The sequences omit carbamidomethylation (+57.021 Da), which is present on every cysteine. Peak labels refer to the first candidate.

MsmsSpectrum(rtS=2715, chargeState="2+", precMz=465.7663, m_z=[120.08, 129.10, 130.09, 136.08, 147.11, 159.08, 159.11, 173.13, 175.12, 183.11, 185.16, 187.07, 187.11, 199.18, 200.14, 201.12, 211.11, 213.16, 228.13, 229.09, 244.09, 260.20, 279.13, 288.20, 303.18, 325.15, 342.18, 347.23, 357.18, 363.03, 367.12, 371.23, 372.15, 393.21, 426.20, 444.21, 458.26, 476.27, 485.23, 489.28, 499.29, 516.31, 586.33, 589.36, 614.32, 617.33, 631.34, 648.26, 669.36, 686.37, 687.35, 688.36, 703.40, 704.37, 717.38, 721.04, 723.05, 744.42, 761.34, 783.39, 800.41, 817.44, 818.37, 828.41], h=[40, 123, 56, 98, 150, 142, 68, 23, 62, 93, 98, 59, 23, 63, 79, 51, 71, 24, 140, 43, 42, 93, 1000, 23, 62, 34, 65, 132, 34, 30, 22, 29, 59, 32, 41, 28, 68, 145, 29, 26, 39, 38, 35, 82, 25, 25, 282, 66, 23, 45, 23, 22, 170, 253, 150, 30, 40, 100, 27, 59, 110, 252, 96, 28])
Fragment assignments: y1-H2O 129.10, y1-NH3 130.09, y1 147.11, a2 200.14, b2-NH3 211.11, b2 228.13, y2 260.20, b3-NH3 325.15, b3 342.18, y3 347.23, int(NIE) 357.18, int(NIES) 444.21, y4-H2O 458.26, y4 476.27, y5 589.36, y6-NH3 686.37, y6 703.40, y7-NH3 800.41, y7 817.44
Leading candidate: LNNIESIK - 99%
Modified residues: none | Molecular formula: C40H71N11O14 | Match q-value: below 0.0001 | Precursor neutral mass: 929.518 Da | Order taken from the database: none

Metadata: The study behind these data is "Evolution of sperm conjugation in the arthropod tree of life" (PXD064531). Conditions of this sample: organism: Cuerna striata; material: spermatostyles (pooled from several males); extract: SDS-PAGE gel slice, in-gel tryptic digest; fraction: gel slice 2. The proteins were cleaved with trypsin. Instrument: Orbitrap Fusion Lumos.